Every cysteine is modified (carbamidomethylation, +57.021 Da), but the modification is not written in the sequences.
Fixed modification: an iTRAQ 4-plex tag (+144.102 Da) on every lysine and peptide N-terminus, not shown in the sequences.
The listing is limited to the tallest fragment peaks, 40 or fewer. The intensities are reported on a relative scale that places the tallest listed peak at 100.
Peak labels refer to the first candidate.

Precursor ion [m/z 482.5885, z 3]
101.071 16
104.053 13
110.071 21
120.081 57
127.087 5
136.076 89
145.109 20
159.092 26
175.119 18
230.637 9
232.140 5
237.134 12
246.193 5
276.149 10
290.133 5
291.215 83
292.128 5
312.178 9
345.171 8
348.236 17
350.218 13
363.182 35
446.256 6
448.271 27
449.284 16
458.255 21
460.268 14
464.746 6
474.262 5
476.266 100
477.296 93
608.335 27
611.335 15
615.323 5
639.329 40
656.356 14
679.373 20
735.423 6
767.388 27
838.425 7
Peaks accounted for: y1 = 291.215, y2 = 477.296, y3 = 608.335, y4 = 679.373, b1 = 276.149, b2 = 363.182, b3 = 476.266, b4 = 639.329, b5 = 767.388, b6 = 838.425, y2-NH3 = 460.268, y2-NH3^2 = 230.637, b2-H2O = 345.171, b3-H2O = 458.255, a3 = 448.271, a4 = 611.335, int. YQ = 292.128, imm(Q) = 101.071, imm(M) = 104.053, imm(Y) = 136.076, imm(W) = 159.092, tag ion = 145.109
ID: MSIYQAMWK
ID confidence: 0.99
Modified residues: only the fixed ones; Error: -1.0 ppm; Intensity explained: 76%; Backbone bonds with an ion: 8 of 8; Protein match: Epiplakin (Eppk1, Q8R0W0); Protein's organism: Mus musculus; Residues whose order the peaks leave open: none

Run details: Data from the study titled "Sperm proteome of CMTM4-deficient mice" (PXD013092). Material from Mus musculus was analysed. Digestion was done with trypsin. Note that the instrument was Q Exactive.